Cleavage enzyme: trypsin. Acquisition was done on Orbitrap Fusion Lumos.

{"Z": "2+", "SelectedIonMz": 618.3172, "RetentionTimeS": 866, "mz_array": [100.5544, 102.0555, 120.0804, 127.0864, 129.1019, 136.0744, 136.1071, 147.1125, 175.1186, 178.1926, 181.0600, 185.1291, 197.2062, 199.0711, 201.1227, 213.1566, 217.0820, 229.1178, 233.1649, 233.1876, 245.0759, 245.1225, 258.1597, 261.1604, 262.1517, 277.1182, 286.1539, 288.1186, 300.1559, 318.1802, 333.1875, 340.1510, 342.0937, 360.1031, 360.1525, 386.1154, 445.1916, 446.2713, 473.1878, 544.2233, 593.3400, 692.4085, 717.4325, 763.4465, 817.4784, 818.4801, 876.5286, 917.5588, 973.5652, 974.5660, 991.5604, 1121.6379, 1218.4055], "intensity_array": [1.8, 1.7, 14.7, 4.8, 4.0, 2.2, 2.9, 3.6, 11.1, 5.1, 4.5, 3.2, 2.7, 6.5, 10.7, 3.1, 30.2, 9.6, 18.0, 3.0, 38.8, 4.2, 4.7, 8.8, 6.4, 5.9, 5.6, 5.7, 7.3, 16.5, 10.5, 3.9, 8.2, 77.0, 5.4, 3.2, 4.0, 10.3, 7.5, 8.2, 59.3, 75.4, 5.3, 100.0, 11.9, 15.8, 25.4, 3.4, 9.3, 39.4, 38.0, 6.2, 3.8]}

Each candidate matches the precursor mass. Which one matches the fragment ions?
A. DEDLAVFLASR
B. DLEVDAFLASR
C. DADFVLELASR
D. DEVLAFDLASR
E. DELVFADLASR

Option A. The counts of b and y ions that match are 13 for A, 6 for B, 4 for C, 6 for D and 6 for E.

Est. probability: 99%
Annotation: y7 763.4465; b3 360.1031; y6 692.4085; y5 593.3400; b2 245.0759; y9 991.5604; a2 217.0820; y8 876.5286; int FL-CO 233.1649; int AVF 318.1802; imm F 120.0804; y1 175.1186; int DL-CO 201.1227; y3 333.1875; y4 446.2713; int DL 229.1178; int FL 261.1604; b3-H2O 342.0937; b5 544.2233; b4 473.1878; int DLA 300.1559; y2 262.1517; y2-NH3 245.1225; a4 445.1916; int LA 185.1291; imm E 102.0555